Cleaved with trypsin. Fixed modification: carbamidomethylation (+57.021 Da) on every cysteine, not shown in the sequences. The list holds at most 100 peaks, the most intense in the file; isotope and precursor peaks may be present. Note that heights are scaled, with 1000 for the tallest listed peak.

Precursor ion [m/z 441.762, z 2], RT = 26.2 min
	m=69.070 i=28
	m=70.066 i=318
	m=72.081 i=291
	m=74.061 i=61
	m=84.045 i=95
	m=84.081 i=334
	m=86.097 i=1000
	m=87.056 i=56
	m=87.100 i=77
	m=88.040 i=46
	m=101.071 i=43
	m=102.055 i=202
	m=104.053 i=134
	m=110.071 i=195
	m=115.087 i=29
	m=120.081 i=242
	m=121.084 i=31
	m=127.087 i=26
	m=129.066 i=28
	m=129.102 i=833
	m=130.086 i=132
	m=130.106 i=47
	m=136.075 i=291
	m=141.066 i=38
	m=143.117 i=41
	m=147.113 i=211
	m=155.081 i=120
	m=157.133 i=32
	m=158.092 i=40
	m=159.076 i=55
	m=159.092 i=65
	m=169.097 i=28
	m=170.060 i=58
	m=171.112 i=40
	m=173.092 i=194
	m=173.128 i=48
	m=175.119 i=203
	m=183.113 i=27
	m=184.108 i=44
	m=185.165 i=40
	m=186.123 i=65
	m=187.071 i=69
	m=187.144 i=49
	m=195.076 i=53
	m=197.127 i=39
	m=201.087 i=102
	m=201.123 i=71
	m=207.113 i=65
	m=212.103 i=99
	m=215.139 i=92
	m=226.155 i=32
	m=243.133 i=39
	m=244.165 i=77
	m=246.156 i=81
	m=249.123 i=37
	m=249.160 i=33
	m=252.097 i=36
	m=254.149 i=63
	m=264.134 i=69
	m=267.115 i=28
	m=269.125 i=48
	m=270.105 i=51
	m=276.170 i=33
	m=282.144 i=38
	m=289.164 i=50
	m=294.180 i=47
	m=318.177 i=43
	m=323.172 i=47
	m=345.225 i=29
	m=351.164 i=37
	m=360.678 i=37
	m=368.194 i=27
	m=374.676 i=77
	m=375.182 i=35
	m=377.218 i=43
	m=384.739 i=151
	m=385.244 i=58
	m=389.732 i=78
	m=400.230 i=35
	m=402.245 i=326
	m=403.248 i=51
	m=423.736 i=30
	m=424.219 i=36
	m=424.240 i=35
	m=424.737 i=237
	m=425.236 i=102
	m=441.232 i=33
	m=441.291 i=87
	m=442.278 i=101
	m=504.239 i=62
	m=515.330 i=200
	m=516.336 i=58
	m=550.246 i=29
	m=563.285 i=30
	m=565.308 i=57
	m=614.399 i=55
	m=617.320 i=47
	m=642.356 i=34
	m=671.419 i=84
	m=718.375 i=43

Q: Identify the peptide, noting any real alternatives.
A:
1. NPGVIGAVR: confident, 99%

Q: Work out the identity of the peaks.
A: 175.119 (y1 +R), 345.225 (y3 +AV), 402.245 (y4 +G), 515.330 (y5 +I), 614.399 (y6 +V), 671.419 (y7 +G), 384.739 (y8(2+) +P), 212.103 (b2 +NP), 269.125 (b3 +G), 368.194 (b4 +V), 158.092 (y1-17), 195.076 (b2-17), 252.097 (b3-17), 351.164 (b4-17), 87.056 (a1), 184.108 (a2), 254.149 (internal PGV), 70.066 (immonium P), 72.081 (immonium V), 86.097 (immonium L/I), 87.100 (immonium L/I+i), 385.244 (y8(2+)+i), 403.248 (y4+i), 516.336 (y5+i)

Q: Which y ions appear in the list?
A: y1, y3, y4, y5, y6, y7 and y8.

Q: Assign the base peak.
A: The ion observed at m/z 86.097 is immonium L/I. It represents the immonium ion of leucine or isoleucine.

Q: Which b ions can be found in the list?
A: b2, b3 and b4.